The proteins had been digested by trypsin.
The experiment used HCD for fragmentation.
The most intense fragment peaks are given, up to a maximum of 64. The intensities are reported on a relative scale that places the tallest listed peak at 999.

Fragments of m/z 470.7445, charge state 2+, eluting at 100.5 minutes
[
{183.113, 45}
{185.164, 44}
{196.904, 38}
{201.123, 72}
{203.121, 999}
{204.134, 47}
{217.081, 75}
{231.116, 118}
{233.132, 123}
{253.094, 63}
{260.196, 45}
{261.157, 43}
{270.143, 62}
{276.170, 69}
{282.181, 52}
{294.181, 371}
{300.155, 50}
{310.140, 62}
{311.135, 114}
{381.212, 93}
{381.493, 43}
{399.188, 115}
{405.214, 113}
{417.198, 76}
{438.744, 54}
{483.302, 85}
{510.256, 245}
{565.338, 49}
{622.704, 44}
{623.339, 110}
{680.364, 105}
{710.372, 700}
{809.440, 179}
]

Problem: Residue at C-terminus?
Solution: Lysine (K)

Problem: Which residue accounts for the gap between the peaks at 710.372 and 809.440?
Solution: The interval measures 99.068 and matches valine (V), residue mass 99.068.

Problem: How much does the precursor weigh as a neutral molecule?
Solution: 939.474 Da, found by subtracting 1.00728 from the m/z and multiplying the difference by 2.

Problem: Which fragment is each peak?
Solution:
y2 +FK	294.181
y4 +SE	510.256
y5 +L	623.339
y6 +S	710.372
y7 +V	809.440
b2 +MV	231.116
y2-H2O	276.170
y3-H2O	405.214
a2	203.121
int. SL-H2O	183.113
int. SL	201.123
int. SE	217.081
int. SLSE	417.198

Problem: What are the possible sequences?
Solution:
1. MVSLSEFK	firm

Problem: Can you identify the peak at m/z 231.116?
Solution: The ion b2 gives the peak at m/z 231.116; it corresponds to the first 2 residues (MV), charge 1+.

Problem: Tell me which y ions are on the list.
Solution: y2, y4, y5, y6 and y7.